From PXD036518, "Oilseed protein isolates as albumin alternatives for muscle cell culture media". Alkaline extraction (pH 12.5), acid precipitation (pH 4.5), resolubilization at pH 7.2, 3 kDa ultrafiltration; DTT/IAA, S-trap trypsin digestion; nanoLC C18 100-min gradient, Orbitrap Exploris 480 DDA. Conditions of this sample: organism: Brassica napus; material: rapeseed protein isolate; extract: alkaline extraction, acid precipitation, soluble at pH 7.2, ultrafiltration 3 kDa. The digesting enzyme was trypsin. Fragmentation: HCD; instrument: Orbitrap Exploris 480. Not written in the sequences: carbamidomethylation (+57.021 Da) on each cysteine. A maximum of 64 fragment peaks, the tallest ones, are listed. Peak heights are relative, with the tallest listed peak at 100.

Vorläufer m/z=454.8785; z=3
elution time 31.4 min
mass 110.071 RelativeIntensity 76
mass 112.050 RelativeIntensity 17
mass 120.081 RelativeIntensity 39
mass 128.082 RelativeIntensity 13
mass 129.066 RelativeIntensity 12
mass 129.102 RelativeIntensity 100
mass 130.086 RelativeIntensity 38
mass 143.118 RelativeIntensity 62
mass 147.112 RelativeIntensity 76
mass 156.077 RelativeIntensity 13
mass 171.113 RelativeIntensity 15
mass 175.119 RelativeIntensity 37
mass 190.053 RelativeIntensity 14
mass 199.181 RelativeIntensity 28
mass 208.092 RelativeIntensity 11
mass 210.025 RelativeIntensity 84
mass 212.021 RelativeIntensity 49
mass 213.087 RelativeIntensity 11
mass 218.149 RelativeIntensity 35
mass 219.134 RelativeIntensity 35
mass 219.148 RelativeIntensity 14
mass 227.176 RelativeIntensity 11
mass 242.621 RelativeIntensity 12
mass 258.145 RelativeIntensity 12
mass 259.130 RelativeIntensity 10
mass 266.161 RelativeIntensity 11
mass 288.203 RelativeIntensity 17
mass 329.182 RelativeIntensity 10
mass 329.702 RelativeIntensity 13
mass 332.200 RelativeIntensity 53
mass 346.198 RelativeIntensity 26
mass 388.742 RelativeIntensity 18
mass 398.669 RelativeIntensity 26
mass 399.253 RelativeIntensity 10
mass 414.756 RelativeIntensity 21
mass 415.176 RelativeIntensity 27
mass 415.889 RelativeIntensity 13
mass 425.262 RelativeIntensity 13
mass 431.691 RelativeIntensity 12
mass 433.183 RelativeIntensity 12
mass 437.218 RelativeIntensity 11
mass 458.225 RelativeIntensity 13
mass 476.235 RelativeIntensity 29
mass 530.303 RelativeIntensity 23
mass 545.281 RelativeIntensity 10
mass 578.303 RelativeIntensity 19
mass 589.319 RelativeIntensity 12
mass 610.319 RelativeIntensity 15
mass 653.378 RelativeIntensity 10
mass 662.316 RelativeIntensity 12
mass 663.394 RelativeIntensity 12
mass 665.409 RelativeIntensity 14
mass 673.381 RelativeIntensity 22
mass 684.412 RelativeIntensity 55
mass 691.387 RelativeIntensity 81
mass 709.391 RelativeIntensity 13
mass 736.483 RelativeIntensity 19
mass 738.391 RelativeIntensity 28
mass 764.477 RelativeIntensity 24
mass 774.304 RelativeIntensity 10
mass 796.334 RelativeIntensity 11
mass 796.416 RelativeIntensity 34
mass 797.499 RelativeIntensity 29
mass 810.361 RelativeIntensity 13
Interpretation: ERM[Oxidation]PDELEEAK
Posterior probability: 99%
Modified residues: oxidation on M3
Monoisotopic mass: 1361.6133 Da
Precursor error: +0.3 ppm
Share of listed intensity explained: 23%
Cleavages seen: 5 of 10
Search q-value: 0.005
Precursor neutral mass: 1361.614 Da
Order taken from the database: E1-M3, P4-E6
Ion assignments:
mass 110.071 RelativeIntensity 76 id ?
mass 112.050 RelativeIntensity 17 id ?
mass 120.081 RelativeIntensity 39 id ?
mass 128.082 RelativeIntensity 13 id ?
mass 129.066 RelativeIntensity 12 id ?
mass 129.102 RelativeIntensity 100 id y1-H2O+
mass 130.086 RelativeIntensity 38 id y1-NH3+
mass 143.118 RelativeIntensity 62 id ?
mass 147.112 RelativeIntensity 76 id y1+
mass 156.077 RelativeIntensity 13 id ?
mass 171.113 RelativeIntensity 15 id ?
mass 175.119 RelativeIntensity 37 id ?
mass 190.053 RelativeIntensity 14 id ?
mass 199.181 RelativeIntensity 28 id ?
mass 208.092 RelativeIntensity 11 id b3-H2O++
mass 210.025 RelativeIntensity 84 id ?
mass 212.021 RelativeIntensity 49 id ?
mass 213.087 RelativeIntensity 11 id ?
mass 218.149 RelativeIntensity 35 id y2+
mass 219.134 RelativeIntensity 35 id ?
mass 219.148 RelativeIntensity 14 id ?
mass 227.176 RelativeIntensity 11 id ?
mass 242.621 RelativeIntensity 12 id ?
mass 258.145 RelativeIntensity 12 id ?
mass 259.130 RelativeIntensity 10 id ?
mass 266.161 RelativeIntensity 11 id ?
mass 288.203 RelativeIntensity 17 id ?
mass 329.182 RelativeIntensity 10 id y3-H2O+
mass 329.702 RelativeIntensity 13 id ?
mass 332.200 RelativeIntensity 53 id ?
mass 346.198 RelativeIntensity 26 id ?
mass 388.742 RelativeIntensity 18 id ?
mass 398.669 RelativeIntensity 26 id ?
mass 399.253 RelativeIntensity 10 id ?
mass 414.756 RelativeIntensity 21 id ?
mass 415.176 RelativeIntensity 27 id b3-H2O+
mass 415.889 RelativeIntensity 13 id ?
mass 425.262 RelativeIntensity 13 id ?
mass 431.691 RelativeIntensity 12 id ?
mass 433.183 RelativeIntensity 12 id b3+
mass 437.218 RelativeIntensity 11 id ?
mass 458.225 RelativeIntensity 13 id y4-H2O+
mass 476.235 RelativeIntensity 29 id y4+
mass 530.303 RelativeIntensity 23 id ?
mass 545.281 RelativeIntensity 10 id ?
mass 578.303 RelativeIntensity 19 id ?
mass 589.319 RelativeIntensity 12 id y5+
mass 610.319 RelativeIntensity 15 id ?
mass 653.378 RelativeIntensity 10 id ?
mass 662.316 RelativeIntensity 12 id ?
mass 663.394 RelativeIntensity 12 id ?
mass 665.409 RelativeIntensity 14 id ?
mass 673.381 RelativeIntensity 22 id ?
mass 684.412 RelativeIntensity 55 id ?
mass 691.387 RelativeIntensity 81 id ?
mass 709.391 RelativeIntensity 13 id ?
mass 736.483 RelativeIntensity 19 id ?
mass 738.391 RelativeIntensity 28 id ?
mass 764.477 RelativeIntensity 24 id ?
mass 774.304 RelativeIntensity 10 id b6+
mass 796.334 RelativeIntensity 11 id ?
mass 796.416 RelativeIntensity 34 id ?
mass 797.499 RelativeIntensity 29 id ?
mass 810.361 RelativeIntensity 13 id ?